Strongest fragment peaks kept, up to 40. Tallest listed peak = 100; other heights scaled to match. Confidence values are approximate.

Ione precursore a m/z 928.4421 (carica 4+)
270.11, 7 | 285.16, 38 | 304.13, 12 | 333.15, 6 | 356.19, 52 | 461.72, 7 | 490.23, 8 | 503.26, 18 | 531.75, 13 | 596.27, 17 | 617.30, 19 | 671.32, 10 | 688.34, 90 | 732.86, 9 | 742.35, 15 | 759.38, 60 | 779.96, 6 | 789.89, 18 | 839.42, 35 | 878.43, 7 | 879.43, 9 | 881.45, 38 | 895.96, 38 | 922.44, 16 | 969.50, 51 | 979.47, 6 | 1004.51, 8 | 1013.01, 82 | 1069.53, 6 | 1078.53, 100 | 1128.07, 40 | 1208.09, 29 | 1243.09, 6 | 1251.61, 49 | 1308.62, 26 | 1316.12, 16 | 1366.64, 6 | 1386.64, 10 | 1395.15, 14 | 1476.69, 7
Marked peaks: y18++ at 1078.53 | b6 at 688.34 | y17++ at 1013.01 | b7 at 759.38 | b3 at 356.19 | y16++ at 969.50 | y21++ at 1251.61 | y19++ at 1128.07 | y15++ at 895.96 | y7 at 881.45 | b2 at 285.16 | y14++ at 839.42 | y20++ at 1208.09 | y11 at 1308.62 | b5 at 617.30 | y13++ at 789.89 | b4 at 503.26 | b8 at 922.44 | y22++ at 1316.12 | b7-NH3 at 742.35 | y24++ at 1395.15 | y24-NH3++ at 1386.64 | b6-NH3 at 671.32 | y12++ at 732.86 | y25++ at 1476.69 | y18-H2O++ at 1069.53 | y21-NH3++ at 1243.09 | y23++ at 1366.64 | int(NAF) at 333.15
Matches:
#1 [+57.0215]-INAFNAAYGTESC[+57.0215]VMSFIVNRPSNEPGFYLER, probability 0.75
#2 another sequence or form, probability 0.25
Neutral mass: 3709.739 Da

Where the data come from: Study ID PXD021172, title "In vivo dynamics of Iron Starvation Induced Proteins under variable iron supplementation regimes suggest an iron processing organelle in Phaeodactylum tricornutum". The sample comes from Phaeodactylum tricornutum. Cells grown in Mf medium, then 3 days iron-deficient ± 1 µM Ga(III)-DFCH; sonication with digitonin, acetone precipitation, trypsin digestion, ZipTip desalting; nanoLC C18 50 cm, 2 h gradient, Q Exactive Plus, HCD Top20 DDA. Sample details: material: cells. Peptides were produced with trypsin as the protease. Data acquired on Q Exactive Plus.